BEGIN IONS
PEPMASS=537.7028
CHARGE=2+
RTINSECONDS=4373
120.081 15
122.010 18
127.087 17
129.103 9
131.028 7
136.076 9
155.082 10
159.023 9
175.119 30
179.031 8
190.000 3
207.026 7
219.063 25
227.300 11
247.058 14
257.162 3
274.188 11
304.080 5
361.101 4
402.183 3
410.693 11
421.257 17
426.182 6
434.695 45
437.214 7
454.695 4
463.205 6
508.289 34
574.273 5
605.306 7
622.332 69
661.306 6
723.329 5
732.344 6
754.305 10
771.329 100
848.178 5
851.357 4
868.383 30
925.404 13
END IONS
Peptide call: C(+45.99)GPC(+45.99)NSFVR
Confidence in the match: 99%
Precursor mass error: -0.4 ppm
Explained intensity: 84%
Bonds covered: 8 of 8
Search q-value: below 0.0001
Measured neutral mass: 1073.391 Da
Order not shown by the fragments: none
Annotated peaks: y6 at 771.329; y5 at 622.332; y7++ at 434.695; y4 at 508.289; y7 at 868.383; y1 at 175.119; int. PC(+45.99)-CO at 219.063; a1 at 122.010; y3 at 421.257; int. GP-CO at 127.087; Imm-F at 120.081; int. PC(+45.99) at 247.058; y8 at 925.404; y2 at 274.188; int. GP at 155.082; y6-NH3 at 754.305; a2 at 179.031; b2 at 207.026; y5-NH3 at 605.306; y7-NH3++ at 426.182; y8++ at 463.205; b3 at 304.080; y8-NH3++ at 454.695; int. PC(+45.99)N at 361.101; y7-NH3 at 851.357; y2-NH3 at 257.162

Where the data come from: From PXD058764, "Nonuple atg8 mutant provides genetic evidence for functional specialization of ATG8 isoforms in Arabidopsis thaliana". Sample source (organism): Arabidopsis thaliana. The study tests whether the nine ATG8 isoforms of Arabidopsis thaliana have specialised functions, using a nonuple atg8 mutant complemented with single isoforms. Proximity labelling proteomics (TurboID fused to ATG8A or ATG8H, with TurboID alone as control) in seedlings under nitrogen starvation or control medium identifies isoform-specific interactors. Sample conditions: strain: Col-0; material: seedlings, 7-day-old; extract: streptavidin pull-down of biotinylated proteins, on-bead trypsin digest. Protein cleavage by trypsin. Mass spectrometer Orbitrap Exploris 480, fragmentation HCD.